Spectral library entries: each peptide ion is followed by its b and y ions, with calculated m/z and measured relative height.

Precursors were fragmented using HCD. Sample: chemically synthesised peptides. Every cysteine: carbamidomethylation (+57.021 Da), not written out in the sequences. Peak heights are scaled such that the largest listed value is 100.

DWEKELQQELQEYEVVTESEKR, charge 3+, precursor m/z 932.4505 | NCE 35
* ion 749.38: 100 <y6>
* ion 848.45: 89 <y7>
* ion 302.11: 60 <b2>
* ion 947.52: 51 <y8>
* ion 175.12: 40 <y1>
* ion 303.21: 39 <y2>
* ion 519.29: 37 <y4>
* ion 1076.56: 36 <y9>
* ion 593.77: 30 <b9++>
* ion 648.33: 28 <y5>
* ion 801.38: 28 <b6>
* ion 431.16: 25 <b3>
* ion 688.29: 25 <b5>
* ion 1239.62: 25 <y10>
* ion 929.44: 20 <b7>
* ion 529.25: 17 <b8++>
* ion 778.86: 16 <b12++>
* ion 1186.54: 15 <b9>
* ion 424.73: 13 <y7++>
* ion 1368.66: 12 <y11>
* ion 375.19: 11 <y6++>
* ion 474.26: 10 <y8++>
* ion 620.31: 9 <y10++>
* ion 650.31: 9 <b10++>
* ion 432.26: 8 <y3>
* ion 465.22: 8 <b7++>
* ion 559.25: 8 <b4>
* ion 1057.49: 8 <b8>
* ion 714.34: 7 <b11++>
* ion 1299.62: 7 <b10>
* ion 538.78: 5 <y9++>
* ion 684.84: 4 <y11++>
* ion 748.86: 3 <y12++>
* ion 805.41: 3 <y13++>
* ion 1054.53: 3 <y17++>
* ion 1183.10: 3 <y19++>
* ion 860.40: 2 <b13++>
* ion 933.96: 2 <y15++>
* ion 1119.05: 2 <y18++>
* ion 1427.68: 2 <b11>
* ion 1496.72: 2 <y12>
* ion 869.93: 1 <y14++>
* ion 1247.62: 1 <y20++>

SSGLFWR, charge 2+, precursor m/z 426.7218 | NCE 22
* ion 678.37: 100 <y5>
* ion 508.27: 68 <y3>
* ion 175.07: 36 <b2>
* ion 621.35: 15 <y4>
* ion 361.20: 14 <y2>
* ion 232.09: 13 <b3>
* ion 765.40: 12 <y6>
* ion 345.18: 8 <b4>
* ion 383.21: 8 <y6++>
* ion 175.12: 4 <y1>
* ion 311.18: 3 <y4++>
* ion 339.69: 2 <y5++>
* ion 492.25: 2 <b5>

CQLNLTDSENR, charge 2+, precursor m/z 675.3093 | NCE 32
* ion 1061.52: 100 <y9>
* ion 289.10: 96 <b2>
* ion 948.44: 93 <y8>
* ion 721.31: 72 <y6>
* ion 505.24: 51 <y4>
* ion 834.40: 51 <y7>
* ion 402.18: 27 <b3>
* ion 620.26: 22 <y5>
* ion 289.16: 17 <y2>
* ion 175.12: 12 <y1>
* ion 516.22: 12 <b4>
* ion 629.31: 4 <b5>
* ion 418.20: 3 <y3>

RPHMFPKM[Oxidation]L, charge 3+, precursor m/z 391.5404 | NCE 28
* ion 391.22: 100 <b3>
* ion 254.16: 52 <b2>
* ion 504.29: 28 <y4>
* ion 522.26: 28 <b4>
* ion 669.33: 27 <b5>
* ion 132.10: 22 <y1>
* ion 261.63: 15 <b4++>
* ion 447.74: 12 <b7++>
* ion 196.11: 11 <b3++>
* ion 279.14: 11 <y2>
* ion 651.35: 11 <y5>
* ion 335.17: 9 <b5++>
* ion 407.23: 7 <y3>
* ion 391.70: 5 <y6++>
* ion 460.23: 5 <y7++>
* ion 894.48: 4 <b7>
* ion 766.38: 3 <b6>
* ion 252.65: 2 <y4++>
* ion 383.69: 2 <b6++>
* ion 782.39: 2 <y6>

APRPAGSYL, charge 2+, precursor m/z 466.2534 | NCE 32
* ion 637.34: 100 <b7>
* ion 800.40: 58 <b8>
* ion 132.10: 51 <y1>
* ion 550.31: 18 <b6>
* ion 295.17: 17 <y2>
* ion 325.20: 13 <b3>
* ion 319.17: 5 <b7++>
* ion 493.29: 4 <b5>
* ion 763.41: 4 <y7>
* ion 860.46: 4 <y8>
* ion 169.10: 2 <b2>
* ion 400.71: 1 <b8++>

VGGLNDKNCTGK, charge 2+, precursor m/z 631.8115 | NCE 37
* ion 214.12: 100 <b3>
* ion 582.28: 83 <y11++>
* ion 936.42: 81 <y8>
* ion 204.13: 65 <y2>
* ion 579.26: 56 <y5>
* ion 822.38: 56 <y7>
* ion 707.35: 44 <y6>
* ion 157.10: 43 <b2>
* ion 305.18: 33 <y3>
* ion 465.21: 33 <y4>
* ion 553.77: 33 <y10++>
* ion 468.71: 32 <y8++>
* ion 147.11: 29 <y1>
* ion 1163.55: 26 <y11>
* ion 525.26: 22 <y9++>
* ion 1106.53: 9 <y10>
* ion 411.69: 8 <y7++>
* ion 798.41: 8 <b8>
* ion 556.27: 6 <b6>
* ion 1049.50: 6 <y9>
* ion 327.20: 4 <b4>
* ion 354.18: 4 <y6++>
* ion 684.37: 4 <b7>

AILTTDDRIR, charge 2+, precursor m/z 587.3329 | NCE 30
* ion 495.27: 100 <y8++>
* ion 185.13: 85 <b2>
* ion 444.30: 63 <y3>
* ion 175.12: 59 <y1>
* ion 559.33: 33 <y4>
* ion 551.81: 28 <y9++>
* ion 438.73: 27 <y7++>
* ion 876.45: 27 <y7>
* ion 298.21: 25 <b3>
* ion 288.20: 19 <y2>
* ion 989.54: 19 <y8>
* ion 999.55: 18 <b9>
* ion 886.46: 16 <b8>
* ion 399.26: 15 <b4>
* ion 775.41: 14 <y6>
* ion 388.21: 9 <y6++>
* ion 674.36: 9 <y5>
* ion 730.36: 9 <b7>
* ion 337.68: 6 <y5++>
* ion 615.33: 6 <b6>

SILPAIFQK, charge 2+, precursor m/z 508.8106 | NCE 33
* ion 703.41: 100 <y6>
* ion 201.12: 71 <b2>
* ion 352.21: 40 <y6++>
* ion 816.50: 27 <y7>
* ion 422.24: 26 <y3>
* ion 606.36: 15 <y5>
* ion 535.32: 13 <y4>
* ion 275.17: 8 <y2>
* ion 314.21: 6 <b3>
* ion 147.11: 5 <y1>
* ion 408.75: 5 <y7++>

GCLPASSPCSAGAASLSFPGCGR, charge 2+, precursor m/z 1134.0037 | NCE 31
* ion 1594.71: 100 <y16>
* ion 546.25: 99 <y5>
* ion 1179.56: 47 <y12>
* ion 780.35: 46 <y7>
* ion 968.94: 42 <y20++>
* ion 218.06: 31 <b2>
* ion 797.86: 28 <y16++>
* ion 1051.50: 27 <y10>
* ion 980.46: 26 <y9>
* ion 693.31: 22 <y6>
* ion 1250.59: 21 <y13>
* ion 1681.74: 21 <y17>
* ion 1337.63: 20 <y14>
* ion 1768.77: 18 <y18>
* ion 1122.54: 16 <y11>
* ion 331.14: 9 <b3>
* ion 893.43: 9 <y8>
* ion 1936.86: 9 <y20>
* ion 673.30: 7 <b7>
* ion 175.12: 5 <y1>
* ion 428.20: 5 <b4>